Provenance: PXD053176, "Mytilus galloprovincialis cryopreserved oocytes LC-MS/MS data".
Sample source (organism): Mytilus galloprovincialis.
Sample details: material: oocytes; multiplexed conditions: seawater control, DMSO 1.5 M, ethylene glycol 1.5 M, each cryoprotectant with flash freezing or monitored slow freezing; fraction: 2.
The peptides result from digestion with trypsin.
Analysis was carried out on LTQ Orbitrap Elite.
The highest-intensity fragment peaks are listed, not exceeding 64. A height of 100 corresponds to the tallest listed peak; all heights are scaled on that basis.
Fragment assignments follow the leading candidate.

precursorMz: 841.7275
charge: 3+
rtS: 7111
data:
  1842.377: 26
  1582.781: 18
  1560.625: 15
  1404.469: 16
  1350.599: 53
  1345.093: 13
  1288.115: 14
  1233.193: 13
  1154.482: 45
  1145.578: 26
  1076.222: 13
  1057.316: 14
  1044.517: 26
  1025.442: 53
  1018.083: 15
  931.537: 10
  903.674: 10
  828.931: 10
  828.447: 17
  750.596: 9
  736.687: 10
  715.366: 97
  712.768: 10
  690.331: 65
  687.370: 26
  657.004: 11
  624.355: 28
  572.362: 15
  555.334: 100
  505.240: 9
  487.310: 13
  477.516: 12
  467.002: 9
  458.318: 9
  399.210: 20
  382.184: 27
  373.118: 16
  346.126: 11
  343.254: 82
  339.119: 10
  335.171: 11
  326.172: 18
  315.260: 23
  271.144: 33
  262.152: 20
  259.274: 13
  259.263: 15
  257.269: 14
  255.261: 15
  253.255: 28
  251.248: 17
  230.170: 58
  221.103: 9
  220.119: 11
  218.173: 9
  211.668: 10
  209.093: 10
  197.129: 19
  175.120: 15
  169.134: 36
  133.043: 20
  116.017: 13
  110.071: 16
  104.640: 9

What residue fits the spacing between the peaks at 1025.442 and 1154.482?
The distance between the peaks is 129.040, which fits the residue mass of glutamate (E), 129.043.

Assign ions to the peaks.
y(1) +R (175.120), y(2) +S (262.152), y(3) +H (399.210), y(5) +YQ (690.331), y(8) +GYD (1025.442), y(9) +E (1154.482), y(11) +PV (1350.599), b(1) +(+229.16)-L (343.254), b(3) +PD (555.334), b(4) +C(+57.02) (715.366), b(5) +I (828.447), b(7) +TD (1044.517), y(3)-NH3 (382.184), a(1) (315.260), a(4) (687.370), internal PV-CO (169.134), internal PV (197.129), internal EPV (326.172), internal TDE (346.126), internal PDC(+57.02) (373.118), imm H (110.071), imm C(cam) (133.043), intact tag (230.170)

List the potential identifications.
(+229.16)-LPDC(+57.02)ITDEPVEGYDYQHSR
Confidence in the match: almost certain
Close rivals: none in contention